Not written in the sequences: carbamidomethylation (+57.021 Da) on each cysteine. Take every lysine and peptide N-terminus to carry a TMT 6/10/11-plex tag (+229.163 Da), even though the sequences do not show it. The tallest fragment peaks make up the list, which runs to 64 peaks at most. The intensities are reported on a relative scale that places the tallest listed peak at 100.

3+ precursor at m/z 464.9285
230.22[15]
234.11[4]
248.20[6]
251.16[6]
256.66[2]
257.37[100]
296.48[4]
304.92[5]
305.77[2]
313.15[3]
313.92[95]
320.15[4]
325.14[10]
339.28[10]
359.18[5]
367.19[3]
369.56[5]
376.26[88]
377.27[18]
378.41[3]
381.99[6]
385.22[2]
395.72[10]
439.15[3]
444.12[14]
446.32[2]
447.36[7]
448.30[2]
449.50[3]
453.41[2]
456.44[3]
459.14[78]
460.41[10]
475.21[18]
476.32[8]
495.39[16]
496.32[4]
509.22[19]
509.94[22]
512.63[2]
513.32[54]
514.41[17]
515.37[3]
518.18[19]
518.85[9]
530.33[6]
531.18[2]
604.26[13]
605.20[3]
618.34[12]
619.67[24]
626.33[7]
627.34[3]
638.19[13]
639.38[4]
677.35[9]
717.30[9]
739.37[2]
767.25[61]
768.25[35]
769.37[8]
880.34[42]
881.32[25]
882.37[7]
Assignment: NMYELHK
P(correct): 65%
Other candidates: FM[Oxidation]NELHK, 5%
The fragments do not clearly separate these candidates.
Neutral mass: 1391.764 Da
Peak labels, taking the likeliest candidate: 376.26 [y1], 513.32 [y2], 257.37 [y2++], 626.33 [y3], 313.92 [y3++], 475.21 [b2], 638.19 [b3], 767.25 [b4], 880.34 [b5], 509.22 [b6++], 359.18 [y1-NH3], 459.14 [p-H2O+++], 377.27 [y1 isotope], 476.32 [b2 isotope], 514.41 [y2 isotope], 627.34 [y3 isotope], 639.38 [b3 isotope], 768.25 [b4 isotope], 881.32 [b5 isotope]

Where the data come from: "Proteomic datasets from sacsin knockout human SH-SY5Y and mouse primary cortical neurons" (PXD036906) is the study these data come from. In terms of species, the sample is from Mus musculus. The protease here was trypsin. Precursors were fragmented using CID. Fragment tolerance: 0.5 m/z.